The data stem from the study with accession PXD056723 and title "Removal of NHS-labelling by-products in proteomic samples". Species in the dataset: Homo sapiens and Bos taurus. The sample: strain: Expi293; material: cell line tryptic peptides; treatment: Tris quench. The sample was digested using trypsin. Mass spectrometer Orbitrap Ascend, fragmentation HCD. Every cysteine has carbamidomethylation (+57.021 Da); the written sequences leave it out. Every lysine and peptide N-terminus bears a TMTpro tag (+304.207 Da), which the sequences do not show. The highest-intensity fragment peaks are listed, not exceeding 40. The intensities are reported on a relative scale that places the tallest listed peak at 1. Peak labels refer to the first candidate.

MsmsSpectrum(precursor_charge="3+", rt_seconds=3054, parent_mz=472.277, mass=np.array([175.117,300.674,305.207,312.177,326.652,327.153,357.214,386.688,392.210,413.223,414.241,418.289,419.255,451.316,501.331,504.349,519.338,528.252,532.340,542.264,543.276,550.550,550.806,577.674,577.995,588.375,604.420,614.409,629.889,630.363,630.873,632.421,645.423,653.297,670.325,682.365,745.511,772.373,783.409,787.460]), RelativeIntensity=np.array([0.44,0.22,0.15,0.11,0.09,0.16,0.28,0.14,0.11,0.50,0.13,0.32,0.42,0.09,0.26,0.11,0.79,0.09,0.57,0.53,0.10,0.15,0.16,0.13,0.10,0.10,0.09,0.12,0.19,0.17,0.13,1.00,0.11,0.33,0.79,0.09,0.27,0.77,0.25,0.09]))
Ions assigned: 175.117 is y(1) +R | 312.177 is y(2) +H | 413.223 is y(3) +T | 542.264 is y(4) +E | 670.325 is y(5) +Q | 783.409 is y(6) +L | 392.210 is y(6) 2+ | 418.289 is b(1) +L | 519.338 is b(2) +T | 632.421 is b(3) +L | 745.511 is b(4) +L | 653.297 is y(5)-NH3 | 327.153 is y(5)-NH3 2+ | 501.331 is b(2)-H2O | 614.409 is b(3)-H2O | 604.420 is a(3)
Potential peptides:
- LTLLQETHR [99%]
Mods: only the fixed ones; Chemical formula: C56[13C]7H108N16[15N]2O18; Intensity explained: 57%; Bonds covered: 8 of 8; From protein: Intron Large complex component GCFC2 (GCFC2, P16383); Taxon: Homo sapiens; Residues whose order the peaks leave open: none